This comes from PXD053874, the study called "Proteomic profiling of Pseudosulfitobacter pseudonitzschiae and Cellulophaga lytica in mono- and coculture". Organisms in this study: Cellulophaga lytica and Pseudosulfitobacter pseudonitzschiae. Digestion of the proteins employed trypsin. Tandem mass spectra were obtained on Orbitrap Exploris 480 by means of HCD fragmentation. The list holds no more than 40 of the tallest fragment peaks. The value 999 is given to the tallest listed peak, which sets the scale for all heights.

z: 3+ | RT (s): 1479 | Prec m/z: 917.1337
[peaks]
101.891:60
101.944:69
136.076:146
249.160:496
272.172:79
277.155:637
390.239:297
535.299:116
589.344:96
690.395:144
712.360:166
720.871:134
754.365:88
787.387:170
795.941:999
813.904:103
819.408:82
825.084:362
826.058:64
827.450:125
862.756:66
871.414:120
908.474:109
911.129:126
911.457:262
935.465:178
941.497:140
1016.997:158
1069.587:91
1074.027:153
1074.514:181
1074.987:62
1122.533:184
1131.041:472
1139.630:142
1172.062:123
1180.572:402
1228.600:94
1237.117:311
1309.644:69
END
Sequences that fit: {"YIIVNNYKDADQGADKNHTGFLPR": "99%"}
Modifications: none
Theoretical neutral mass: 2748.3620 Da
Precursor mass error: +6.3 ppm
Matched intensity: 76%
Backbone bonds with an ion: 15 of 23
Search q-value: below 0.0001
Species: Cellulophaga lytica
Measured neutral mass: 2748.379 Da
Order taken from the database: Y1-I2, A10-D11, Q12-D15, G20-L22, P23-R24
Explained peaks:
136.076 Imm-Y
249.160 a2
272.172 y2
277.155 b2
390.239 b3
535.299 y9^2+
589.344 y5
690.395 y6
712.360 y13-NH3^2+
720.871 y13^2+
787.387 y21^3+
813.904 y15^2+
825.084 y22^3+
827.450 y7
871.414 y16^2+
911.129 precursor-H2O^3+
911.457 precursor-NH3^3+
935.465 y17^2+
941.497 y8
1016.997 y18^2+
1069.587 y9
1074.027 y19^2+
1122.533 y20-NH3^2+
1131.041 y20^2+
1172.062 y21-NH3^2+
1180.572 y21^2+
1228.600 y22-NH3^2+
1237.117 y22^2+
1309.644 b11